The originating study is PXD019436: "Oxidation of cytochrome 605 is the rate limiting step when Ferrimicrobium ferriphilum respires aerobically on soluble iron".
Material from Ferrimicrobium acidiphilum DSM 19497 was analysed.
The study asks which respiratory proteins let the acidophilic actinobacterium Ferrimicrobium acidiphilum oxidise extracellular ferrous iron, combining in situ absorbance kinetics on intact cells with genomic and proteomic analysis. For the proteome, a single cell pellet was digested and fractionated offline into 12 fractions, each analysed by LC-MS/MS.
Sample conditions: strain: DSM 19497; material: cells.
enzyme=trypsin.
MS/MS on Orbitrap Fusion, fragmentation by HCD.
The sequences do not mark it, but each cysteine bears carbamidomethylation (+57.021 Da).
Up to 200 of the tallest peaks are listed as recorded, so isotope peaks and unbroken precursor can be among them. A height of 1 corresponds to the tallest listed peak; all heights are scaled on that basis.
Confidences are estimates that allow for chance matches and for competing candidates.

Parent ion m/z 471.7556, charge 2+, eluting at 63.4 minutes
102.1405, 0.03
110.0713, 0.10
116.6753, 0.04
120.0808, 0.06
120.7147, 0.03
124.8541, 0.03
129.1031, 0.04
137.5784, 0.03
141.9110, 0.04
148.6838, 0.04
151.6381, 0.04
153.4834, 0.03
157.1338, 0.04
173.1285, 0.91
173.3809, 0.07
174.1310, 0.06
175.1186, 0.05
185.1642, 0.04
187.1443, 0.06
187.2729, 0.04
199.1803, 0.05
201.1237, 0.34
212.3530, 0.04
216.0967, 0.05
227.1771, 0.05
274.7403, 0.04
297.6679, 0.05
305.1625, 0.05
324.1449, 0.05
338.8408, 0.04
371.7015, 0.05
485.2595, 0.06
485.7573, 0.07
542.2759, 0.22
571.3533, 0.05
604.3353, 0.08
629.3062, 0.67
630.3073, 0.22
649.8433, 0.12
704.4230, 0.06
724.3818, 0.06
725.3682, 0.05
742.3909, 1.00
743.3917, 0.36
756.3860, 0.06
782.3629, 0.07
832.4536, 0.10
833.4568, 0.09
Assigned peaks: 742.3909 y6, 173.1285 a2, 629.3062 y5, 743.3917 y6 13C, 201.1237 b2, 630.3073 y5 13C, 542.2759 y4, 485.2595 y3, 174.1310 a2 13C, 120.0808 imm. F, 724.3818 y6-18, 175.1186 y1, 725.3682 y6-17, 199.1803 int(IL-28), 371.7015 y6^2, 305.1625 y2-17, 227.1771 int(IL)
Shortlist:
- SILSGYFR, 0.99
Chemical formula: C44H67N11O12 | Calculated mass: 941.4971 Da | Error: -0.4 ppm | Share of listed intensity explained: 72% | Bond coverage: 5 of 7 | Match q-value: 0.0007 | Protein: Histidinol-phosphatase (FEAC_18500, A0A0D8FTC4) | Taxon: Ferrimicrobium acidiphilum | Measured neutral mass: 941.497 Da